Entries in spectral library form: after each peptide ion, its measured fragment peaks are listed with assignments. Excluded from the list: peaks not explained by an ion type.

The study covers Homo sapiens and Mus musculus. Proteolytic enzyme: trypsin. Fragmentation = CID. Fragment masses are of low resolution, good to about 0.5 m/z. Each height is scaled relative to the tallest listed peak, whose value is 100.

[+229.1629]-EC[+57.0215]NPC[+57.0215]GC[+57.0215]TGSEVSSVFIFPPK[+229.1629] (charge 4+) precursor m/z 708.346
285.82:25% <y3^2>,473.39:14% <y2>,570.31:100% <y3>,571.36:35% <y3 13C>
626.13:8% <y9^2>,633.39:28% <b3>,675.72:19% <y10^2>,717.26:18% <y4>
740.02:6% <y11^2>,783.39:8% <y12^2>,811.98:23% <y13^2>,927.52:8% <b15^2>
947.37:6% <b6>,970.95:11% <y16^2>,1001.07:16% <b16^2>,1057.59:31% <b17^2>
P(correct): 0.99

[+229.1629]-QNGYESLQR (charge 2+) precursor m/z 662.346
286.29:9% <y2-NH3>,303.18:4% <y2>,358.32:13% <b1>,359.21:4% <b1 13C>
416.31:10% <y3>,472.40:20% <b2>,503.40:59% <y4>,504.40:3% <y4 13C>
529.35:10% <b3>,614.42:4% <y5-H2O>,632.34:4% <y5>,653.64:100% <p-H2O^2>
692.47:20% <b4>,693.54:4% <b4 13C>,795.40:7% <y6>,821.46:96% <b5>
852.36:27% <y7>,908.27:37% <b6>,966.43:27% <y8>,1003.50:6% <b7-H2O>
1021.40:29% <b7>,1149.59:29% <b8>,1150.57:14% <b8 13C>
P(correct): 0.99

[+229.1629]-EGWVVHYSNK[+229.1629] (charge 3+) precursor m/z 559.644
376.32:20% <y1>,416.25:3% <b2>,430.28:11% <y5-H2O^2>,439.27:44% <y5^2>
469.35:100% <b6^2>,488.84:22% <y6^2>,490.40:26% <y2>,550.82:38% <b7^2>
553.81:52% <p-H2O^3>,577.42:87% <y3>,578.25:13% <y3 13C>,594.22:11% <b8^2>
701.39:30% <b4>,702.46:4% <b4 13C>,740.31:74% <y4>,741.21:14% <y4 13C>
800.41:82% <b5>,801.29:17% <b5 13C>,877.47:12% <y5>,937.44:4% <b6>
P(correct): 0.99

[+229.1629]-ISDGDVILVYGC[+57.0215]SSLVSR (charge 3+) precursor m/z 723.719
262.21:14% <y2>,361.24:15% <y3>,362.28:4% <y3 13C>,465.48:18% <b7^2>
474.35:15% <y4>,475.32:3% <y4 13C>,514.84:9% <y9^2>,522.01:54% <b8^2>
561.36:9% <y5>,562.34:2% <y5 13C>,564.51:10% <y10^2>,571.51:100% <b9^2>
620.91:4% <y11^2>,648.42:7% <y6>,653.11:45% <b10^2>,681.51:19% <b11^2>
717.36:3% <b5>,805.23:9% <b13^2>,808.46:14% <y7>,809.36:4% <y7 13C>
816.20:10% <b6>,817.26:6% <b6 13C>,839.41:10% <b14-H2O^2>,847.41:3% <y8-H2O>
865.38:36% <y8>,866.36:14% <y8 13C>,896.02:33% <b15-H2O^2>,905.24:8% <b15^2 or y17-H2O^2>
929.44:16% <b7>,930.42:4% <b7 13C>,954.83:85% <b16^2>,1028.49:21% <y9>
1029.48:13% <y9 13C>,1042.52:10% <b8>,1043.49:6% <b8 13C>,1141.74:25% <b9>
1142.82:8% <b9 13C>,1304.69:4% <b10>,1305.67:4% <b10 13C>
P(correct): 0.99